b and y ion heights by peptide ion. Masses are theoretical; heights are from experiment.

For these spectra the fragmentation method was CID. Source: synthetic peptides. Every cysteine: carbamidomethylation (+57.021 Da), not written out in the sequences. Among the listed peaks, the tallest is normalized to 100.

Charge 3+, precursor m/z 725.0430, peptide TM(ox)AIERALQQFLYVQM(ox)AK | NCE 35
218.150 1 y2
247.126 1 y4^2
249.090 3 b2
320.127 2 b3
365.185 12 y3
378.191 3 y6^2
395.200 3 b7^2
433.212 4 b4
434.733 2 y7^2
493.244 18 y4
508.268 3 y8^2
515.771 10 b9^2
562.254 5 b5
572.297 10 y9^2
579.800 47 b10^2
592.312 38 y5
636.326 13 y10^2
653.335 66 b11^2
692.868 16 y11^2
709.877 100 b12^2
718.355 2 b6
755.376 89 y6
789.392 8 b7
806.437 3 y13^2
840.943 25 b14^2
868.460 52 y7
870.959 12 y14^2
902.476 10 b8
927.501 7 y15^2
963.019 30 y16^2
978.490 10 b16^2
1014.008 10 b17^2
1015.528 13 y8
1030.535 10 b9
1036.537 2 y17^2
1143.587 8 y9
1158.594 3 b10
1271.645 1 y10
1305.662 4 b11
1384.729 1 y11
1418.746 2 b12
1455.766 1 y12
1680.878 1 b14

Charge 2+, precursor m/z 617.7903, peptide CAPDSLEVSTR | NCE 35
175.119 1 y1
232.075 17 b2
276.167 2 y2
296.158 1 y5^2
329.128 1 b3
352.701 1 y6^2
363.199 9 y3
396.217 1 y7^2
444.155 2 b4
462.267 7 y4
502.256 71 y9^2
531.187 3 b5
537.775 1 y10^2
591.310 10 y5
644.271 4 b6
704.394 5 y6
773.313 3 b7
791.426 5 y7
872.382 6 b8
906.453 2 y8
959.414 2 b9
1003.505 100 y9
1060.462 1 b10
1074.543 1 y10

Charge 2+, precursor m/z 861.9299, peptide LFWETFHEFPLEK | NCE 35
261.160 2 b2
276.155 4 y2
389.239 4 y3
447.239 6 b3
450.235 2 y7^2
481.232 1 b7^2
486.292 58 y4
523.769 1 y8^2
545.753 1 b8^2
574.293 5 y9^2
576.282 7 b4
619.287 1 b9^2
633.361 34 y5
638.814 3 y10^2
667.814 2 b10^2
677.329 6 b5
724.356 8 b11^2
731.854 100 y11^2
762.403 26 y6
788.877 3 b12^2
805.388 23 y12^2
824.398 6 b6
899.462 49 y7
961.457 16 b7
1046.531 32 y8
1090.499 32 b8
1147.578 40 y9
1237.568 64 b9
1276.621 18 y10
1334.620 3 b10
1447.704 10 b11
1462.700 12 y11
1576.747 15 b12
1609.769 1 y12

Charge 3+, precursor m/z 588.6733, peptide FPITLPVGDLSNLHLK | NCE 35
199.132 1 y3^2
245.128 11 b2
260.197 5 y2
312.695 1 y5^2
356.211 6 y6^2
358.213 8 b3
397.256 8 y3
412.753 16 y7^2
459.260 4 b4
470.267 7 y8^2
498.777 22 y9^2
510.340 8 y4
548.311 4 y10^2
572.344 23 b5
596.838 67 y11^2
624.383 14 y5
653.380 29 y12^2
669.397 7 b6
703.904 64 y13^2
711.415 53 y6
752.912 14 b14^2
760.446 100 y14^2
768.465 12 b7
808.972 38 y15^2
809.454 38 b15^2
824.499 10 y7
825.487 7 b8
939.526 6 y8
940.514 34 b9
996.547 16 y9
1053.598 2 b10
1095.616 2 y10
1140.630 1 b11
1192.668 7 y11
1254.673 2 b12
1305.753 1 y12
1367.757 1 b13
1406.800 1 y13

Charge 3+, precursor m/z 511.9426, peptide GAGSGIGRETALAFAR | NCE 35
175.119 2 y1
186.087 1 b3
197.116 1 y3^2
232.634 1 y4^2
246.156 5 y2
273.119 5 b4
289.176 12 y5^2
324.695 2 y6^2
328.677 1 b8^2
330.141 2 b5
375.219 2 y7^2
393.199 59 b9^2
393.224 59 y3
443.225 8 b6
443.723 13 b10^2
464.262 77 y4
479.241 50 b11^2
500.246 28 b7
517.791 8 y9^2
535.783 52 b12^2
546.301 100 y10^2
571.302 42 b13^2
577.346 48 y5
602.844 14 y11^2
631.354 44 y12^2
644.836 6 b14^2
648.383 19 y6
656.347 3 b8
674.870 12 y13^2
680.354 4 b15^2
703.381 54 y14^2
749.430 3 y7
785.390 2 b9
878.473 1 y8
886.438 3 b10
957.475 10 b11
1034.574 1 y9
1070.559 1 b12
1141.596 1 b13
1261.701 1 y12

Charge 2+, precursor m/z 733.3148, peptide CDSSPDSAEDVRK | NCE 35
276.065 21 b2
303.214 7 y2
359.198 2 y6^2
363.097 10 b3
402.282 47 y3
450.129 13 b4
460.228 3 y8^2
508.754 37 y9^2
517.309 18 y4
547.182 2 b5
552.270 11 y10^2
595.786 69 y11^2
646.352 17 y5
653.299 5 y12^2
660.262 6 b12^2
662.209 18 b6
717.389 23 y6
749.241 1 b7
804.421 53 y7
820.278 5 b8
919.448 11 y8
949.320 6 b9
1016.501 100 y9
1064.347 24 b10
1103.533 15 y10
1163.416 5 b11
1190.565 12 y11
1305.592 1 y12
1319.517 5 b12

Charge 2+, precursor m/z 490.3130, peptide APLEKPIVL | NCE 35
169.097 10 b2
231.170 11 y2
270.163 1 b5^2
282.181 7 b3
285.205 1 y5^2
318.689 1 b6^2
344.254 1 y3
349.726 1 y6^2
375.231 5 b7^2
406.268 14 y7^2
411.224 84 b4
424.766 71 b8^2
441.307 5 y4
454.794 100 y8^2
539.319 5 b5
569.402 13 y5
636.372 1 b6
698.445 22 y6
749.456 25 b7
811.529 35 y7
848.524 45 b8
908.582 1 y8

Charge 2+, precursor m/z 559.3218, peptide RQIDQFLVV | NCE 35
217.155 5 y2
257.143 1 b4^2
285.167 1 b2
321.172 1 b5^2
330.239 1 y3
394.706 1 b6^2
398.251 1 b3
451.248 17 b7^2
477.307 1 y4
500.782 100 b8^2
513.278 2 b4
605.366 1 y5
641.337 1 b5
720.393 1 y6
788.405 2 b6
833.477 1 y7
901.489 19 b7
961.535 2 y8
1000.557 2 b8

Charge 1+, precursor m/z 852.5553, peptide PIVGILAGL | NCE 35
260.160 1 y3
310.213 8 b3
367.234 16 b4
373.245 2 y4
480.318 44 b5
486.329 1 y5
543.350 5 y6
593.402 65 b6
642.419 12 y7
664.439 100 b7
721.461 48 b8
755.503 1 y8

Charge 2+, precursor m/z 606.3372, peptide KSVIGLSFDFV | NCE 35
216.134 3 b2
243.158 10 b5^2
265.155 26 y2
299.700 1 b6^2
315.203 7 b3
343.216 1 b7^2
380.182 8 y3
428.287 30 b4
474.263 10 b9^2
485.308 9 b5
527.250 22 y4
547.798 29 b10^2
598.392 100 b6
614.282 12 y5
685.424 18 b7
727.366 4 y6
784.388 30 y7
832.493 19 b8
897.472 20 y8
947.520 55 b9
996.540 4 y9
1083.572 1 y10
1094.588 17 b10

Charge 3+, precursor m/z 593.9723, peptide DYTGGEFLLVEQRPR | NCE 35
175.119 1 y1
214.640 1 y3^2
272.172 1 y2
279.098 17 b2
343.191 1 y5^2
380.145 6 b3
392.725 2 y6^2
428.273 1 y3
437.167 1 b4
449.267 2 y7^2
494.188 1 b5
505.809 3 y8^2
556.331 2 y4
579.343 6 y9^2
623.231 1 b6
643.864 7 y10^2
672.375 15 y11^2
685.374 1 y5
700.886 39 y12^2
751.410 100 y13^2
770.299 1 b7
784.442 1 y6
803.399 1 b14^2
832.941 1 y14^2
883.383 1 b8
897.526 1 y7
996.467 1 b9
1010.611 1 y8
1095.536 1 b10
1224.578 1 b11
1508.738 1 b13

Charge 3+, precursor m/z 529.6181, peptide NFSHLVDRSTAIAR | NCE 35
175.119 2 y1
180.124 1 y3^2
246.156 1 y2
262.119 7 b2
266.166 1 y5^2
300.150 1 b5^2
309.682 1 y6^2
349.151 2 b3
359.240 1 y3
387.733 12 y7^2
407.198 1 b7^2
430.277 3 y4
445.246 4 y8^2
485.249 6 b8^2
486.210 5 b4
531.325 1 y5
551.322 19 y10^2
579.289 1 b10^2
599.294 3 b5
614.807 1 b11^2
618.357 4 y6
619.852 38 y11^2
663.368 100 y12^2
671.349 1 b12^2
698.362 2 b6
706.868 2 b13^2
736.902 5 y13^2
774.458 1 y7
813.389 3 b7
889.485 1 y8
969.490 1 b8
988.553 1 y9